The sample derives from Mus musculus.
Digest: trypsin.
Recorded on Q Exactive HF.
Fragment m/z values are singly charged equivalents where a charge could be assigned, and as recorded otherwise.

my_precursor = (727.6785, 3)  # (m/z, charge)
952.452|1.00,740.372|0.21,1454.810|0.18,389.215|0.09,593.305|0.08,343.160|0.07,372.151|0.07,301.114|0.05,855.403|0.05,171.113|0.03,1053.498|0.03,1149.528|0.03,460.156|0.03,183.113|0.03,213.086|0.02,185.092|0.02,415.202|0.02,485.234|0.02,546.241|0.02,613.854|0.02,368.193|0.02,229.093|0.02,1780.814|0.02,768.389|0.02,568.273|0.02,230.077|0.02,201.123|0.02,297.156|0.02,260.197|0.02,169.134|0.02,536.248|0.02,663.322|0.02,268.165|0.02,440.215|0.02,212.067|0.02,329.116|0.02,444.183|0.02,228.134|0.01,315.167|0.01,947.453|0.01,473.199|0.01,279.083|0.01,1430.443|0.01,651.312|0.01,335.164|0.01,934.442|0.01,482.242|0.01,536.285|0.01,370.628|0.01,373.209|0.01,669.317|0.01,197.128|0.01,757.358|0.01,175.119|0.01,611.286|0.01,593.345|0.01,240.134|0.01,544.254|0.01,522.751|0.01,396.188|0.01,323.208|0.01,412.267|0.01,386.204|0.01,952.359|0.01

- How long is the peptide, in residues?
  22 residues in total.

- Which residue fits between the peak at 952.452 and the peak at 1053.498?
  gap=101.046; residue=threonine (T); residue mass=101.048

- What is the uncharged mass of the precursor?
  It comes to 2180.014 Da, via (m/z − 1.00728) × 3.

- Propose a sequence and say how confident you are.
  IGGDAATTVNNNTPDFGFGGQK
Posterior probability: 0.99

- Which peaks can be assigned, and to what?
  952.452 -> y9; 740.372 -> y7; 389.215 -> y4; 593.305 -> y6; 343.160 -> b4; 301.114 -> GGDA internal; 855.403 -> y8; 171.113 -> b2; 1053.498 -> y10; 1149.528 -> y11-H2O; 183.113 -> TV-H2O internal; 213.086 -> PD internal; 185.092 -> PD-CO internal; 485.234 -> b6; 229.093 -> NN internal; 768.389 -> b9-H2O; 568.273 -> b7-H2O; 230.077 -> GGD internal; 201.123 -> TV internal; 297.156 -> y6++; 444.183 -> NNNT internal; 228.134 -> b3; 315.167 -> y3-NH3; 934.442 -> y9-H2O; 536.285 -> y5; 373.209 -> ATTV internal; 669.317 -> b8-H2O; 396.188 -> b5-H2O

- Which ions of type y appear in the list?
  y4, y5, y6, y7, y8, y9 and y10.

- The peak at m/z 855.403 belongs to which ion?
  m/z 855.403 is labelled y8, which refers to the last 8 residues (DFGFGGQK), charge 1+.

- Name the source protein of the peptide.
  Far upstream element-binding protein 2 (Khsrp, Q3U0V1), residues 89 to 110.